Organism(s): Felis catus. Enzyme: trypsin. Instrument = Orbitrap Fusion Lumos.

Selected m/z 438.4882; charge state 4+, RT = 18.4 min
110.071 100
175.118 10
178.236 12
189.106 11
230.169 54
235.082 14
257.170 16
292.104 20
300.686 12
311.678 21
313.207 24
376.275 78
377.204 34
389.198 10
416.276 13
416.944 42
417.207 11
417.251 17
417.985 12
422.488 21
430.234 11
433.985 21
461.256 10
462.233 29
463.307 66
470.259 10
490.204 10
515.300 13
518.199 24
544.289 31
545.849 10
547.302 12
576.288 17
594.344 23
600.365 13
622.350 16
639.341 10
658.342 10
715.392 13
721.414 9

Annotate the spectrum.
m/z 376.28: y1
m/z 463.31: y2
m/z 600.37: y3
m/z 300.69: y3++
m/z 715.39: y4
m/z 547.30: y7++
m/z 639.34: y9++
m/z 377.20: b1
m/z 658.34: b4
m/z 462.23: b6++
m/z 576.29: b8++
m/z 470.26: y6-NH3++
m/z 594.34: b4-CH4SO
m/z 389.20: b5-H2O++
m/z 422.49: precursor-CH4SO++++
m/z 433.99: precursor-H2O++++
m/z 110.07: Imm-H
m/z 230.17: cleaved tag

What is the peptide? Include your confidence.
1. (+229.16)-M(+15.99)PPSHQLDHSK(+229.16) (prob. 99%)

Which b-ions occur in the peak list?
b1, b4, b6 and b8.

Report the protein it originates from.
Rho GTPase activating protein 1 (ARHGAP1, A0ABI7XR39), residues 103 to 113.